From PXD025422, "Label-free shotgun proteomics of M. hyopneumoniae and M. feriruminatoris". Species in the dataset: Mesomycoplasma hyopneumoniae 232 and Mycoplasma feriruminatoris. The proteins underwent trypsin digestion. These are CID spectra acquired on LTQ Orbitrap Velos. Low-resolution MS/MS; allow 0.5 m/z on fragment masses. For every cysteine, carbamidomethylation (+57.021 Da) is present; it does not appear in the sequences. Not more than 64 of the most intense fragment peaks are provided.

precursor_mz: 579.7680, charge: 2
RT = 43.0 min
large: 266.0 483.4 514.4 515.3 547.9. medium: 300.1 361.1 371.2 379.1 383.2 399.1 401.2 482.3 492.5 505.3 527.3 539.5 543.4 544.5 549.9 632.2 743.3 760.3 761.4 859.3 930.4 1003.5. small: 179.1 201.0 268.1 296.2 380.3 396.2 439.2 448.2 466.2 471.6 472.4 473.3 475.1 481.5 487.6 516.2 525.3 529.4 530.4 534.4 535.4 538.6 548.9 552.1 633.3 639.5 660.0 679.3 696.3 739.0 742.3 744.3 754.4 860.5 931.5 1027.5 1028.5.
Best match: MPAVQSM[Oxidation]IEH (confidence 0.99)
Elemental formula: C48H79N13O16S2; Calculated mass: 1157.5209 Da; Precursor error: +0.5 ppm; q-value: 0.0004; Protein's organism: Mesomycoplasma hyopneumoniae; Neutral mass: 1157.521 Da; Cleavage: one end was not made by the enzyme
Ion assignments:
- 632.2: y5
- 760.3: y6
- 859.3: y7
- 930.4: y8
- 1027.5: y9
- 514.4: y9++
- 300.1: b3
- 399.1: b4
- 527.3: b5
- 1003.5: b9
- 268.1: y2-NH3
- 742.3: y6-H2O
- 505.3: y9-H2O++
- 201.0: a2
- 371.2: a4
- 743.3: b7-H2O or y6-NH3
- 633.3: y5 iso1
- 860.5: y7 iso1
- 931.5: y8 iso1
- 1028.5: y9 iso1